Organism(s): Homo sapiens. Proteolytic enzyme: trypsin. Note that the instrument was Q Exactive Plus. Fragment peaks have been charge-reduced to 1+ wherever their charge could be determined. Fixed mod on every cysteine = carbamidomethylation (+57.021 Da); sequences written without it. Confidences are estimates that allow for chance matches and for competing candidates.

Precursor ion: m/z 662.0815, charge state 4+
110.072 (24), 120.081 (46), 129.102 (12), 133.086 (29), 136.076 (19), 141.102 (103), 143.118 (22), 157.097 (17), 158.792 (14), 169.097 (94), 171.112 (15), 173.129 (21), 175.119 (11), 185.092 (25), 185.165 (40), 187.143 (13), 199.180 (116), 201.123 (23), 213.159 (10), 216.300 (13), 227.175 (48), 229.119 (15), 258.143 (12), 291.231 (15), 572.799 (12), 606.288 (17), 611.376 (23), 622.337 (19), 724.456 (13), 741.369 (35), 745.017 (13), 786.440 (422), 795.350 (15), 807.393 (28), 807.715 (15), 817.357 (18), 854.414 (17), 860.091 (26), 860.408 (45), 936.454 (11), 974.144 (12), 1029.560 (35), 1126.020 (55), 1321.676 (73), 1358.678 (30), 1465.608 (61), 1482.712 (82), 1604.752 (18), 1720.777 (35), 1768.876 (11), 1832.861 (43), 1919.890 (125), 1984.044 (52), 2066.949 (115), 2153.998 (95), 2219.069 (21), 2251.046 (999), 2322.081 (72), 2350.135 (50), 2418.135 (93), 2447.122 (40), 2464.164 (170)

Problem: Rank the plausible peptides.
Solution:
- LLPAPSFSLDDMDVDKDPGGMLRR 99%

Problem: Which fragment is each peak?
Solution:
m/z 120.08: F immonium
m/z 141.10: int(PA-28)
m/z 157.10: int(PS-28)
m/z 169.10: int(PA)
m/z 173.13: int(SL-28)
m/z 175.12: y1
m/z 185.09: int(PS)
m/z 199.18: a2
m/z 201.12: int(SL)
m/z 227.18: b2
m/z 229.12: int(LD)
m/z 572.80: y10^2+
m/z 622.34: y11^2+
m/z 786.44: y7
m/z 1029.56: y9
m/z 1126.02: y20^2+
m/z 1358.68: y12
m/z 1604.75: y14
m/z 1832.86: y16
m/z 1919.89: y17
m/z 2066.95: y18
m/z 2154.00: y19
m/z 2251.05: y20
m/z 2322.08: y21

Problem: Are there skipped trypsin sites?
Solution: 2 left uncut: after K16 and R23.